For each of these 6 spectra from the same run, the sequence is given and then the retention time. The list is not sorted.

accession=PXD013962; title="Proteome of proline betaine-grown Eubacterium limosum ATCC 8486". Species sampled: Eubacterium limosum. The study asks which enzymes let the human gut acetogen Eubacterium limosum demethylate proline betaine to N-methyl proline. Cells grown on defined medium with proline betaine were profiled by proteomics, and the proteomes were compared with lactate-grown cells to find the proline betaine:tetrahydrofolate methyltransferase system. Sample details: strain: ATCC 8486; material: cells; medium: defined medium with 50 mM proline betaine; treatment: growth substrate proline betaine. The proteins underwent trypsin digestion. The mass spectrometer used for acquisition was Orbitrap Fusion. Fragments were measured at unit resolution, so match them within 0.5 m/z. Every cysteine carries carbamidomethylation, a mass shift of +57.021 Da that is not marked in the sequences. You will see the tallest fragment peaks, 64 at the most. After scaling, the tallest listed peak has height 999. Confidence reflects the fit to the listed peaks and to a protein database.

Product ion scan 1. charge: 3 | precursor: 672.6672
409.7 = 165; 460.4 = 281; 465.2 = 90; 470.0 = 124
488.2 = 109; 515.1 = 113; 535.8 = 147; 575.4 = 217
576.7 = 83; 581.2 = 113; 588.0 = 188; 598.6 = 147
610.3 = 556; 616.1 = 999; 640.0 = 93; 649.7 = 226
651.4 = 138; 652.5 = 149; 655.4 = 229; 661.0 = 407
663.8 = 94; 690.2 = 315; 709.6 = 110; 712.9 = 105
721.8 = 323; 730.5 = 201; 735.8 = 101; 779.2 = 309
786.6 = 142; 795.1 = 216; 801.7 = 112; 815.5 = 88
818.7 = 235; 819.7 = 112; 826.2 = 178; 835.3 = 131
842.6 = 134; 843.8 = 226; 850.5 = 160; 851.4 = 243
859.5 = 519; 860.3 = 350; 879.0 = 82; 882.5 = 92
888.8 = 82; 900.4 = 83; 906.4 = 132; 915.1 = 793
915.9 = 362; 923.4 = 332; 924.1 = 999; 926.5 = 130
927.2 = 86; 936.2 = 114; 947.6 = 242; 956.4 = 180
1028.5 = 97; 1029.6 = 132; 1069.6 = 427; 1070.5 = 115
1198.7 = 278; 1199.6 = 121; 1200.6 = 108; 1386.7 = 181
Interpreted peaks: 460.4 [y4] | 575.4 [y5] | 690.2 [y6] | 818.7 [y7] | 947.6 [y8] | 588.0 [y10(2+)] | 652.5 [y11(2+)] | 730.5 [y12(2+)] | 795.1 [y13(2+)] | 859.5 [y14(2+)] | 923.4 [y15(2+)] | 616.1 [y15(3+)] | 842.6 [b7] | 956.4 [b8] | 1069.6 [b9] | 1198.7 [b10] | 663.8 [b11(2+)] | 721.8 [b12(2+)] | 779.2 [b13(2+)] | 843.8 [b14(2+)] | 470.0 [b8-H2O(2+)] | 819.7 [y7+i] | 1070.5 [b9+i] | 1199.6 [b10+i]
Ranked matches: {"AVQEERENLEKDDELAK": "confident"}
RT (min): 21.0

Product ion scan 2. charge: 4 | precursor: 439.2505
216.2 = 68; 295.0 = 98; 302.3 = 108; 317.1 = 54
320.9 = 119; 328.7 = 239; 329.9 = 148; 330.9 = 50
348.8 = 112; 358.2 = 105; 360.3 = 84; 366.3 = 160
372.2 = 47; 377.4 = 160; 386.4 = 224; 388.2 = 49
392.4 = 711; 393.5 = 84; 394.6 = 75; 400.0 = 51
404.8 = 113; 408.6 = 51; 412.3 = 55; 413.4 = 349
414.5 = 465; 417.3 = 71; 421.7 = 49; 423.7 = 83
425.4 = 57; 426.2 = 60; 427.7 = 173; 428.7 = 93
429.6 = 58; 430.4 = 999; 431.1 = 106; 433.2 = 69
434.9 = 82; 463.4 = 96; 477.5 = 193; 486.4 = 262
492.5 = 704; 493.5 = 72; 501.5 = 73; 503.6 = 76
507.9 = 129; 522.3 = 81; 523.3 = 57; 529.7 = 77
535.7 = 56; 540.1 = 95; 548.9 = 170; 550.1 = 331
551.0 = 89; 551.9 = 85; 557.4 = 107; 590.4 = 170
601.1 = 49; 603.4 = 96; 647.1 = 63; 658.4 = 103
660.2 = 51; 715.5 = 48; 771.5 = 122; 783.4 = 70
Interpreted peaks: 425.4 [y3] | 522.3 [y4] | 348.8 [y6(2+)] | 783.4 [y7] | 392.4 [y7(2+)] | 492.5 [y9(2+)] | 328.7 [y9(3+)] | 548.9 [y10(2+)] | 216.2 [b2] | 557.4 [b5] | 658.4 [b6] | 771.5 [b7] | 386.4 [b7(2+)] | 486.4 [b9(2+)] | 426.2 [b4-H2O] | 477.5 [b9-H2O(2+)] | 434.9 [precursor-H2O(4+)]
Ranked matches: {"SKLDLTLTVSSSPHIR": "confident"}
RT (min): 25.7

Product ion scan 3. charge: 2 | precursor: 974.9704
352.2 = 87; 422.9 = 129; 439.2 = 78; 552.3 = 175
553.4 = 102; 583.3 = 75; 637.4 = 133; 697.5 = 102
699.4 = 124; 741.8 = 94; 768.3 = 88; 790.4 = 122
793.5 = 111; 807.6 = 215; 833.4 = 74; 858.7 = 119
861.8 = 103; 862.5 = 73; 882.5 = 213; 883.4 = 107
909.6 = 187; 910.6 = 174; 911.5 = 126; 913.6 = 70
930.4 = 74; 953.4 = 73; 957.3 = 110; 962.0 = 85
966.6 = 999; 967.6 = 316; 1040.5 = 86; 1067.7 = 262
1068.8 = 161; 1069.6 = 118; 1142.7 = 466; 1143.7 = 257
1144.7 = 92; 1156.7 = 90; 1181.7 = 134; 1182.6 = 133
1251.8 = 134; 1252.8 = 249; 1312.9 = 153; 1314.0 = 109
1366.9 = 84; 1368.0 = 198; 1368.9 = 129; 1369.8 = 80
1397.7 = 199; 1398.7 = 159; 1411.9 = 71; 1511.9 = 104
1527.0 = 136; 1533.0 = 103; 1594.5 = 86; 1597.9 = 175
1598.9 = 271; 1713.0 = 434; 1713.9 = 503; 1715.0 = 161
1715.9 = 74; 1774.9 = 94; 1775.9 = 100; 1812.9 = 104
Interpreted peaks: 439.2 [y3] | 552.3 [y4] | 699.4 [y5] | 909.6 [y7] | 1067.7 [y9] | 1181.7 [y10] | 1252.8 [y11] | 1366.9 [y12] | 1527.0 [y13] | 1597.9 [y14] | 1713.0 [y15] | 352.2 [b3] | 583.3 [b5] | 697.5 [b6] | 768.3 [b7] | 882.5 [b8] | 1040.5 [b10] | 1397.7 [b13] | 1774.9 [b16] | 883.4 [b8+i] | 1068.8 [y9+i] | 1398.7 [b13+i] | 1713.9 [y15+i] | 1775.9 [b16+i]
Ranked matches: {"HVDACNANTGPIFLTYR": "confident"}
RT (min): 27.8

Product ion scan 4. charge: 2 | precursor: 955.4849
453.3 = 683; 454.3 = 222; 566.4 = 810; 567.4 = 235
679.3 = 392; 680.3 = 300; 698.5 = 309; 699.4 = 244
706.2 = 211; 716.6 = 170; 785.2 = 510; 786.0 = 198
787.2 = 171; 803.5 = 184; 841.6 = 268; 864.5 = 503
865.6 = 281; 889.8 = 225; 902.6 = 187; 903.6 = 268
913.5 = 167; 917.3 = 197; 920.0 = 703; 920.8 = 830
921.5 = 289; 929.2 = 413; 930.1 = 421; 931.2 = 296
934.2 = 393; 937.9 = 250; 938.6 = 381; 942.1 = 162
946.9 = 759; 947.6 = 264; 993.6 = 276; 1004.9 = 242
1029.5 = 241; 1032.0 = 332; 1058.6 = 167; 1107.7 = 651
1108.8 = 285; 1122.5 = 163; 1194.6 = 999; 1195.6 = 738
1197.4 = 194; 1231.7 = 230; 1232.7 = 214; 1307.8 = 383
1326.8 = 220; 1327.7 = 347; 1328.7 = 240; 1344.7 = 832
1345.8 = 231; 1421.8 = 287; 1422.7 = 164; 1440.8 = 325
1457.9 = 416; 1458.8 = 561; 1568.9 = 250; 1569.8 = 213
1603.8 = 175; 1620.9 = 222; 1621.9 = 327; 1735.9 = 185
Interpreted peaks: 453.3 [y3] | 566.4 [y4] | 679.3 [y5] | 864.5 [y7] | 993.6 [y8] | 1107.7 [y9] | 1194.6 [y10] | 1307.8 [y11] | 1421.8 [y12] | 1568.9 [y13] | 785.2 [y13(2+)] | 841.6 [y14(2+)] | 716.6 [b6] | 803.5 [b7] | 1231.7 [b11] | 1344.7 [b12] | 1457.9 [b13] | 1620.9 [b14] | 1735.9 [b15] | 698.5 [b6-H2O] | 1029.5 [b9-NH3] | 1326.8 [b12-H2O] | 1327.7 [b12-NH3] | 1440.8 [b13-NH3] | 1603.8 [b14-NH3] | 946.9 [precursor-H2O(2+)] | 454.3 [y3+i] | 567.4 [y4+i] | 865.6 [y7+i] | 1108.8 [y9+i] | 1195.6 [y10+i] | 1232.7 [b11+i] | 1328.7 [b12-NH3+i] | 1345.8 [b12+i] | 1422.7 [y12+i] | 1569.8 [y13+i]
Ranked matches: {"EVIFNLSNEGQILYDR": "confident"}
RT (min): 34.3

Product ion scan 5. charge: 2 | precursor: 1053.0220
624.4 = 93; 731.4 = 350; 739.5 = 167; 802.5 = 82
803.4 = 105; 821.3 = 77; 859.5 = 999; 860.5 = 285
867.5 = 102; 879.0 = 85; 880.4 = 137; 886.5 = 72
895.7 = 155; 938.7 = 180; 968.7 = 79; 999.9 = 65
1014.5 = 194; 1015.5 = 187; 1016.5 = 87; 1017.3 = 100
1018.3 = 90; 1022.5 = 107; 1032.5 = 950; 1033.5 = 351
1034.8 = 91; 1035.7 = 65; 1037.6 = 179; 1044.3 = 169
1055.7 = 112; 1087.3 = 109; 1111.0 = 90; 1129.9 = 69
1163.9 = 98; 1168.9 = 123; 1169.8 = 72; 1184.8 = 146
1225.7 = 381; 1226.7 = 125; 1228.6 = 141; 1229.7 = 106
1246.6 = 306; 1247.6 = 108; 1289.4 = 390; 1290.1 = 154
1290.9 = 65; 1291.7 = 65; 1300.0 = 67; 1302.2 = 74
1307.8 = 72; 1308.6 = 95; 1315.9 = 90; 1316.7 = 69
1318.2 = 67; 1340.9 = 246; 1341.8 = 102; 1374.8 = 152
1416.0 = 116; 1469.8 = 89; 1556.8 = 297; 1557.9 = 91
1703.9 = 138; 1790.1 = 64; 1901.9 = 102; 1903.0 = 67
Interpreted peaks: 731.4 [y7] | 802.5 [y8] | 859.5 [y9] | 1055.7 [y11] | 1225.7 [y13] | 1340.9 [y14] | 1469.8 [y15] | 1556.8 [y16] | 1703.9 [y17] | 938.7 [y19(2+)] | 880.4 [b8] | 1246.6 [b12] | 1374.8 [b14] | 1901.9 [b19] | 1037.6 [y11-H2O] | 879.0 [y18-H2O(2+)] | 1032.5 [b10-H2O] | 1228.6 [b12-H2O] | 1044.3 [precursor-H2O(2+)] | 860.5 [y9+i] | 1033.5 [b10-H2O+i] | 1226.7 [y13+i] | 1229.7 [b12-H2O+i] | 1247.6 [b12+i] | 1341.8 [y14+i] | 1557.9 [y16+i] | 1903.0 [b19+i]
Ranked matches: {"TQTAFSEDGLPVGAGLEDLGK": "confident"}
RT (min): 33.4

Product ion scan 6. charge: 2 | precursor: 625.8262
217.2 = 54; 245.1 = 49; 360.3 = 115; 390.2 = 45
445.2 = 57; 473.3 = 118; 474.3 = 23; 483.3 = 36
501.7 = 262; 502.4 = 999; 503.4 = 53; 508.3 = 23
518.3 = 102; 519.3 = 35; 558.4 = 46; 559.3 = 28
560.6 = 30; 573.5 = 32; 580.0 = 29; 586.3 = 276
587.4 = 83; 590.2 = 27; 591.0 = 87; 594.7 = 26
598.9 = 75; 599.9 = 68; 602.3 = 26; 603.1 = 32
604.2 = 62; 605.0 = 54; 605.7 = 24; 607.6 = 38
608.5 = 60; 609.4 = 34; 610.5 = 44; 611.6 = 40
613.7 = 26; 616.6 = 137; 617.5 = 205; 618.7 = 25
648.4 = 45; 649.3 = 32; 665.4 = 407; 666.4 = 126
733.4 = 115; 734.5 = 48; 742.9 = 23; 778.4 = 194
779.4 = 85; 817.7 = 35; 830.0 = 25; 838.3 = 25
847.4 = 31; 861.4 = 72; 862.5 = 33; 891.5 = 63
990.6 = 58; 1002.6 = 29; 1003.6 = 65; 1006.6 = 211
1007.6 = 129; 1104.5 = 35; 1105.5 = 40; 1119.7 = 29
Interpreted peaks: 390.2 [y3] | 518.3 [y4] | 665.4 [y5] | 778.4 [y6] | 891.5 [y7] | 1006.6 [y8] | 1119.7 [y9] | 245.1 [b2] | 360.3 [b3] | 473.3 [b4] | 586.3 [b5] | 733.4 [b6] | 861.4 [b7] | 990.6 [b8] | 648.4 [y5-NH3] | 217.2 [a2] | 445.2 [a4] | 616.6 [precursor-H2O(2+)] | 474.3 [b4+i] | 519.3 [y4+i] | 587.4 [b5+i] | 666.4 [y5+i] | 734.5 [b6+i] | 779.4 [y6+i] | 862.5 [b7+i] | 1007.6 [y8+i]
Ranked matches: {"MLDLLFQENK": "confident"}
RT (min): 32.7